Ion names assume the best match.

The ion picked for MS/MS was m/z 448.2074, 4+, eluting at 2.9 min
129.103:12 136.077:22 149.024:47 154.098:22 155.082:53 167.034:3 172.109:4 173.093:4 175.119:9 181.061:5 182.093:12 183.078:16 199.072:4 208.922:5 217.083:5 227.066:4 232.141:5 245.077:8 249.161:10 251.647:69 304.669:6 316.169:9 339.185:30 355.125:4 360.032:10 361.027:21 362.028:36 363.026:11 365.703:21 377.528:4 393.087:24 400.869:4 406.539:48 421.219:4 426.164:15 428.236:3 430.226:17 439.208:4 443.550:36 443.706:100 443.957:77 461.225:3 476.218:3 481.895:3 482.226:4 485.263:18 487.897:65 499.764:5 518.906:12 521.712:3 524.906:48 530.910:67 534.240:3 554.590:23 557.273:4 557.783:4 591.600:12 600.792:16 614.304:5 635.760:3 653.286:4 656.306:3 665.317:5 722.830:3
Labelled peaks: 175.119 -> y(1) +R, 232.141 -> y(2) +G, 251.647 -> y(5) 2+ +GGR, 316.169 -> y(6) 2+ +E, 365.703 -> y(7) 2+ +V, 430.226 -> y(8) 2+ +E, 339.185 -> y(9) 3+ +R, 377.528 -> y(10) 3+ +D, 406.539 -> y(11) 3+ +S, 487.897 -> y(13) 3+ +DE, 530.910 -> y(14) 3+ +E, 554.590 -> y(15) 3+ +A, 428.236 -> y(4)-NH3, 485.263 -> y(5)-NH3, 614.304 -> y(6)-NH3, 421.219 -> y(8)-H2O 2+, 499.764 -> y(9)-NH3 2+, 557.273 -> y(10)-NH3 2+, 600.792 -> y(11)-NH3 2+, 665.317 -> y(12)-NH3 2+, 722.830 -> y(13)-NH3 2+, 182.093 -> b(2)-H2O, 183.078 -> b(2)-NH3, 426.164 -> b(4)-H2O, 521.712 -> b(9)-H2O 2+, 635.760 -> b(11)-H2O 2+, 172.109 -> a(2), 443.706 -> parent-H2O 4+, 443.957 -> parent-NH3 4+, 199.072 -> int ES-H2O, 217.083 -> int ES, 227.066 -> int ED-H2O, 245.077 -> int ED
Peptide candidates:
1) QAEDESDREVEGGRGR (0.99)
Modifications: none
Elemental formula: C68H112N26O31
Calculated mass: 1788.7987 Da
Precursor neutral mass: 1788.800 Da

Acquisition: Protease used: trypsin. Instrument used: Q Exactive. Fragmentation used: HCD.